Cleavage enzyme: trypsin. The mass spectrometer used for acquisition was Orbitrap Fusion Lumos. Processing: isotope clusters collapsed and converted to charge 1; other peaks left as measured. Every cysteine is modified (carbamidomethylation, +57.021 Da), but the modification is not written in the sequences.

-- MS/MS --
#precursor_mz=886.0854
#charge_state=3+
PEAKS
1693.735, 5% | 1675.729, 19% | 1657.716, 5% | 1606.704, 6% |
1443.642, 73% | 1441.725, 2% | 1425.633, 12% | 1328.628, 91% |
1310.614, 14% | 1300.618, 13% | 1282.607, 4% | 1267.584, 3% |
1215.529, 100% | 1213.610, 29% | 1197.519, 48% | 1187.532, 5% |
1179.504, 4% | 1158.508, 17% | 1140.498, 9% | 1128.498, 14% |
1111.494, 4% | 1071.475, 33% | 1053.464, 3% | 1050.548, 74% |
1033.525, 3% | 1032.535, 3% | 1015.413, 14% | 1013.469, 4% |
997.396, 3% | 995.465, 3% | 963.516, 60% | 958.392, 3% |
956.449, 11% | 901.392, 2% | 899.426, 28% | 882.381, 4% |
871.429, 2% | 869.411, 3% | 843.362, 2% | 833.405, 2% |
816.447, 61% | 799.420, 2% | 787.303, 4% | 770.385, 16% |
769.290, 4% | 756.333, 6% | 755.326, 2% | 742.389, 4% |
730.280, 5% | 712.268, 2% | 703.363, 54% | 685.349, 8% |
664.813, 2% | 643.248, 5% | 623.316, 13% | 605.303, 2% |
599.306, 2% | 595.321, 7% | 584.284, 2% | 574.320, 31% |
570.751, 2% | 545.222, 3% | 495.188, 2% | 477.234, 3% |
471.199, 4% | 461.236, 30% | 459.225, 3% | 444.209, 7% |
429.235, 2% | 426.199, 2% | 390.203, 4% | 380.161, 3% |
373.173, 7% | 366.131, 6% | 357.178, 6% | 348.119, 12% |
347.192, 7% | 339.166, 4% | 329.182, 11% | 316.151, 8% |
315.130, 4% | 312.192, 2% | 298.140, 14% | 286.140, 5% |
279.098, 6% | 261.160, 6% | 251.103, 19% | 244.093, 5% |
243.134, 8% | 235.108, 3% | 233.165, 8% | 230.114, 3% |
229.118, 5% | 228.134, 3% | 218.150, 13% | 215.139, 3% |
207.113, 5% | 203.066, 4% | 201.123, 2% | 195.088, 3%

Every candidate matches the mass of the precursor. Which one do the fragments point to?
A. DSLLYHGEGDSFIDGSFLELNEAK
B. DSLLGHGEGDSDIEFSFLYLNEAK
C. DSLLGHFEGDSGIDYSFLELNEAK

DSLLGHFEGDSGIDYSFLELNEAK, candidate C. Matching b and y ions: 14 for A, 9 for B and 24 for C.

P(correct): 0.99
Annotated peaks: GH internal at 195.088, y2-NH3 at 201.123, b2 at 203.066, SF-CO internal at 207.113, LE-CO internal at 215.139, y2 at 218.150, LN internal at 228.134, ID internal at 229.118, FL-CO internal at 233.165, SF internal at 235.108, LE internal at 243.134, NE internal at 244.093, YS internal at 251.103, FL internal at 261.160, DY internal at 279.098, GID internal at 286.140, b3-H2O at 298.140, NEA internal at 315.130, b3 at 316.151, y3-H2O at 329.182, ELN-H2O internal at 339.166, y3 at 347.192, DYS-H2O internal at 348.119, ELN internal at 357.178, DYS internal at 366.131, DSGI internal at 373.173, FLE internal at 390.203, b4 at 429.235, y4-NH3 at 444.209, y4 at 461.236, GHFE internal at 471.199, SFLE internal at 477.234, b11-H2O^2+ at 570.751, y5 at 574.320, a6 at 595.321, b6-H2O at 605.303, b6 at 623.316, b13^2+ at 664.813, y6-H2O at 685.349, y6 at 703.363, a7 at 742.389, b7 at 770.385, y7-NH3 at 799.420, y7 at 816.447, a8 at 871.429, b8 at 899.426, b9 at 956.449, y8 at 963.516, y9-H2O at 1032.535, y9-NH3 at 1033.525, y9 at 1050.548, b10-H2O at 1053.464, b10 at 1071.475, b11-H2O at 1140.498, b11 at 1158.508, a12 at 1187.532, b12-H2O at 1197.519, y10 at 1213.610, b12 at 1215.529, b13-H2O at 1310.614, prec^2+ at 1328.628, b14-H2O at 1425.633, y12 at 1441.725, b14 at 1443.642, b15 at 1606.704, b16-H2O at 1675.729, b16 at 1693.735